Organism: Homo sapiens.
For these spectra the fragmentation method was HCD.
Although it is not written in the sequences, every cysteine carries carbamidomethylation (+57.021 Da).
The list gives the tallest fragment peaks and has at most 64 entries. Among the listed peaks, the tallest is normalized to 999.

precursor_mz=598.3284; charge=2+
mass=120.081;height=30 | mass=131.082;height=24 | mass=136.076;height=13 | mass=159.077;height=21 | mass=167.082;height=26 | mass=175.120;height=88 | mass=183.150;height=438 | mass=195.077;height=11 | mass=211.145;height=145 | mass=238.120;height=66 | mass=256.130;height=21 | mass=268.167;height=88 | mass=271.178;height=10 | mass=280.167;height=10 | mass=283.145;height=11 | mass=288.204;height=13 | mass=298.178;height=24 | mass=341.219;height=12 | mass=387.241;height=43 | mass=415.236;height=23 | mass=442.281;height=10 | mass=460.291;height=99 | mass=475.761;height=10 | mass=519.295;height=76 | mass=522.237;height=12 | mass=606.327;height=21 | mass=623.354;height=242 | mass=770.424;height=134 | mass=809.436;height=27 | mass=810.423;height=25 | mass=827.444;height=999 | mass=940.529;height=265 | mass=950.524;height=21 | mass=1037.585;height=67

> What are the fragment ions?
ion	m/z
y1+ +R	175.120
y2+ +L	288.204
y4+ +TA	460.291
y5+ +Y	623.354
y6+ +F	770.424
y7+ +G	827.444
y8+ +L	940.529
y9+ +P	1037.585
y9++	519.295
b2+ +AS	159.077
b3+ +P	256.130
y2-NH3+	271.178
y4-H2O+	442.281
y5-NH3+	606.327
y7-H2O+	809.436
y7-NH3+	810.423
b3-H2O+	238.120
a2+	131.082
internal PL-CO	183.150
internal PL	211.145
internal PLG	268.167
internal SPL-H2O	280.167
internal SPL	298.178
internal PLGF	415.236
imm. F	120.081
imm. Y	136.076

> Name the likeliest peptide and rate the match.
ASPLGFYTALR, 0.99

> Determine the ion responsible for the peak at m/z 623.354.
m/z 623.354 is due to y5+, that is, the last 5 residues (YTALR), charge 1+.

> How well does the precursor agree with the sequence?
Calculated m/z: 598.3271; error: +2.1 ppm.

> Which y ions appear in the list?
y1, y2, y4, y5, y6, y7, y8 and y9.